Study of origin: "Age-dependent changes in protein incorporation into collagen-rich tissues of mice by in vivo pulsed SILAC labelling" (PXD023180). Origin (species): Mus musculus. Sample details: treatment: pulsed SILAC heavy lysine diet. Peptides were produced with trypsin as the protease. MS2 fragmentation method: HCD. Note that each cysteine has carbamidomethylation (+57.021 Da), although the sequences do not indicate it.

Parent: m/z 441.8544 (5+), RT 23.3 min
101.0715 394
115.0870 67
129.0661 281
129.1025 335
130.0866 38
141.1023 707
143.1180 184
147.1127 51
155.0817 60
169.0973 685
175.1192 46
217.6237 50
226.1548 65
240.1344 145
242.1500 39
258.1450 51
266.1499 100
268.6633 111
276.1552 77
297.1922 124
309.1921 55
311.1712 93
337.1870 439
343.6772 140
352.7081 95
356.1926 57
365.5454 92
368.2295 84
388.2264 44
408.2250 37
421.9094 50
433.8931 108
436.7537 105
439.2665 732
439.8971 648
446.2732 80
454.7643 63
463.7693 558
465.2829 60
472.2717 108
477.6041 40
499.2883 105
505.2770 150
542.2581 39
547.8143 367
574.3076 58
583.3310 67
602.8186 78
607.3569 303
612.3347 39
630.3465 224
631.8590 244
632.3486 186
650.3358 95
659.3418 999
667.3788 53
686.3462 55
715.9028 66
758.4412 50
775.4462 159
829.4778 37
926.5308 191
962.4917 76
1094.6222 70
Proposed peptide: KPAAAPAPAPAPAPAPAKPKEEK (high)
Mods: none | Chemical formula: C101H165N27O28 | Error: +1.8 ppm | Bonds covered: 19 of 22 | Taxon: Mus musculus | Measured neutral mass: 2204.236 Da
Marked peaks: [(439.2665, "b5"), (141.1023, "int PA-CO"), (169.0973, "int PA"), (463.7693, "y8 2+"), (337.1870, "int APAP"), (547.8143, "y10 2+"), (129.1025, "y1-H2O"), (607.3569, "b7"), (631.8590, "y12 2+"), (630.3465, "y5"), (926.5308, "y8"), (775.4462, "b9"), (505.2770, "int PAPAPA"), (240.1344, "int PAA"), (297.1922, "b3"), (268.6633, "b6 2+"), (472.2717, "b11 2+"), (499.2883, "y9 2+"), (436.7537, "b10 2+"), (266.1499, "int PAP"), (352.7081, "b8 2+"), (311.1712, "int PAAA"), (365.5454, "y10 3+"), (368.2295, "b4"), (276.1552, "y2"), (1094.6222, "y10"), (583.3310, "y11 2+"), (715.9028, "y14 2+"), (226.1548, "b2"), (454.7643, "y8-H2O 2+"), (465.2829, "int PAPAK"), (667.3788, "y13 2+"), (258.1450, "y2-H2O"), (147.1127, "y1"), (758.4412, "y6"), (388.2264, "b9 2+"), (477.6041, "y14 3+"), (612.3347, "y5-H2O"), (130.0866, "y1-NH3"), (408.2250, "int PAAAP"), (829.4778, "y7")]